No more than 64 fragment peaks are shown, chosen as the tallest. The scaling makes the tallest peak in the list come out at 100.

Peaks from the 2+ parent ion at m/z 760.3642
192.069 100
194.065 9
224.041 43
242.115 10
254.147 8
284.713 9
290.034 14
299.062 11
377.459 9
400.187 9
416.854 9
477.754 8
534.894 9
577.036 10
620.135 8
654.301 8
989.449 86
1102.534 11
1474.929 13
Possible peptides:
1. TGTGTISTFGYQMR, probability 60%
Observed mass: 1518.714 Da
Annotation: [(242.115, "b3-H2O"), (400.187, "b5-H2O"), (654.301, "y5"), (989.449, "y8"), (1102.534, "y9")]

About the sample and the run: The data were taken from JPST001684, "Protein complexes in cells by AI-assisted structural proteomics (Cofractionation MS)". The sample material stems from Bacillus subtilis subsp. subtilis str. 168. enzyme=trypsin. Run on Q Exactive.